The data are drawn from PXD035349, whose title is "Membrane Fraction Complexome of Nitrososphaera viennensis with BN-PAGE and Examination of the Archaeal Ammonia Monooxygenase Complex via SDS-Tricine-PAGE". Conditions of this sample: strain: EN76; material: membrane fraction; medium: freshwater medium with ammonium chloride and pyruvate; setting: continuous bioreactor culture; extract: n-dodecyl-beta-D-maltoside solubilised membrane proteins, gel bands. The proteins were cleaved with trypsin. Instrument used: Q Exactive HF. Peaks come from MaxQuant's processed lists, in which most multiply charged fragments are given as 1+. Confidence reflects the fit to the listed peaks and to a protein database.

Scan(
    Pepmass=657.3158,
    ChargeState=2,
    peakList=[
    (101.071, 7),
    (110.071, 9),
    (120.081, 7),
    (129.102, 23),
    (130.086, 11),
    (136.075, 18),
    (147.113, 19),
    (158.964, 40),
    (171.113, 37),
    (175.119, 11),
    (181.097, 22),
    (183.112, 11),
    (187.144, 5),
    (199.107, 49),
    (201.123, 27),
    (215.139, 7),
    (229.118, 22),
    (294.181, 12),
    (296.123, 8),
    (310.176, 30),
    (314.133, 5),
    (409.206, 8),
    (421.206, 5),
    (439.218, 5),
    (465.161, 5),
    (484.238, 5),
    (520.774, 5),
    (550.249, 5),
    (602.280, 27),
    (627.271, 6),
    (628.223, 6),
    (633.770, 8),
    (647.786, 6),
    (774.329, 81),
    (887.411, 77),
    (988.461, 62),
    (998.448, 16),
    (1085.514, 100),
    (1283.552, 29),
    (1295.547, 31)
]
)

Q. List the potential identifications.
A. LDPTIGDYEYK, probability 0.99

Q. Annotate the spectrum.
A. y(1)-H2O 129.102, y(1)-NH3 130.086, immonium Y 136.075, y(1) 147.113, IG internal 171.113, PT-H2O internal 181.097, TI-CO internal 187.144, PT internal 199.107, a(2) 201.123, TI internal 215.139, b(2) 229.118, DPT-H2O internal 296.123, y(2) 310.176, DPT internal 314.133, b(4)-H2O 409.206, y(3)-H2O 421.206, y(3) 439.218, GDYE internal 465.161, PTIGD internal 484.238, y(4) 602.280, y(6) 774.329, y(7) 887.411, y(8) 988.461, y(9) 1085.514

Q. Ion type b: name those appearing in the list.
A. b2.

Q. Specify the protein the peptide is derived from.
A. tRNA (guanine(46)-N(7))-methyltransferase (NVIE_015460, A0A060HKM2), residues 92 to 102.